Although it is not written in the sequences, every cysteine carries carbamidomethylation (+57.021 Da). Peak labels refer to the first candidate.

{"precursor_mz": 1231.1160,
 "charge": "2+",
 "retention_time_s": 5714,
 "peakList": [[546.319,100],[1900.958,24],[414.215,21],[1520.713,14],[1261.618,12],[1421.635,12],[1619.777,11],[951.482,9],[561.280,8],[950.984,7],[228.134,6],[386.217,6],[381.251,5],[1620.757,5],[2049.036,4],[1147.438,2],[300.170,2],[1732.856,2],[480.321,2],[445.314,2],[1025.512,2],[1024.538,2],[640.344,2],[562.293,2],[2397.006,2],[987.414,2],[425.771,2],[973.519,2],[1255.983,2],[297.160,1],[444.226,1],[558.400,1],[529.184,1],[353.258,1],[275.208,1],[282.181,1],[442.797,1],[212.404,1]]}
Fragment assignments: b2 = 228.134 | y2 = 275.208 | PAL internal = 282.181 | LW internal = 300.170 | PALV internal = 381.251 | a3 = 386.217 | b3 = 414.215 | y4 = 445.314 | PALVV internal = 480.321 | y5 = 558.400 | b4 = 561.280 | y17++ = 950.984 | y17++ isotope = 951.482 | y11 = 1261.618 | y12 = 1421.635 | y13 = 1520.713 | y14 = 1619.777 | y15 = 1732.856 | y17 = 1900.958
Call: (carb)-ALWFPALVVCPDCSDEIAVKK (near certain, 99%)
Error: -0.3 ppm | Share of listed intensity explained: 52% | Backbone bonds with an ion: 11 of 20 | Neutral mass: 2460.217 Da | Residues whose order the peaks leave open: A1-L2, P5-A6, P11-E16, A18-V19

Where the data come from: The sample derives from Homo sapiens. Conditions of this sample: strain: U2OS; treatment: hydroxyurea; time: 24 h; extract: His10-SUMO-2 conjugate purification (denaturing). Enzymatic digestion was performed using trypsin. Precursors were fragmented using HCD.